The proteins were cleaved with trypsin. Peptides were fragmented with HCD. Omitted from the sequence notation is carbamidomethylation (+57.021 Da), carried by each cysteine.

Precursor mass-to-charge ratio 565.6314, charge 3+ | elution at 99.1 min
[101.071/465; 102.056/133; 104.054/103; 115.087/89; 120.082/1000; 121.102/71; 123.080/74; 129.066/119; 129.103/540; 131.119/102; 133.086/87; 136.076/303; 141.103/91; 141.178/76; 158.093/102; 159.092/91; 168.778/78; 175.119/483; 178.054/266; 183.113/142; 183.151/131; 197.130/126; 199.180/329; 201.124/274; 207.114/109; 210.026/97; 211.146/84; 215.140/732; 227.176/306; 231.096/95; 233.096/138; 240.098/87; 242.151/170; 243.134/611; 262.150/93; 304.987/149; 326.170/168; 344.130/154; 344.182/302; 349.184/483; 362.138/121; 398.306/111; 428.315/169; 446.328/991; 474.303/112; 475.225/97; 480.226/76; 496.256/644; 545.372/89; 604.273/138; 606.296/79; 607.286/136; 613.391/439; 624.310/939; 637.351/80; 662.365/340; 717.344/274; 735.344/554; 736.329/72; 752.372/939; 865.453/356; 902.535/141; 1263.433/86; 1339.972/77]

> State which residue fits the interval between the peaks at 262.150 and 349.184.
It works out to 87.034, which fits serine (S) (residue mass 87.032).

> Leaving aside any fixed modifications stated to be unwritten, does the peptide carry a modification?
None.

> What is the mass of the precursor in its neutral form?
M = (m/z − 1.00728) × 3 = 1693.872 Da.

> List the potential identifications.
LEMTELLLQQFSSR [probable, 95%]

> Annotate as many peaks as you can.
101.071 (Imm-Q); 102.056 (Imm-E); 104.054 (Imm-M); 120.082 (Imm-F); 158.093 (y1-17); 175.119 (y1); 199.180 (internal-LL-28); 215.140 (a2); 227.176 (internal-LL); 231.096 (internal-TE); 233.096 (internal-MT); 242.151 (internal-LQ); 243.134 (b2); 262.150 (y2); 326.170 (internal-TEL-18); 344.130 (internal-EMT-18); 344.182 (internal-TEL); 349.184 (y3); 362.138 (internal-EMT); 475.225 (b4); 496.256 (y4); 604.273 (b5); 606.296 (y5-18); 607.286 (y5-17); 624.310 (y5); 717.344 (b6); 735.344 (y6-17); 752.372 (y6); 865.453 (y7)

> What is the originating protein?
Golgin subfamily A member 2 (GOLGA2, Q08379), residues 342 to 355.

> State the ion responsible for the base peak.
That's Imm-F at m/z 120.082, in other words the immonium ion of phenylalanine.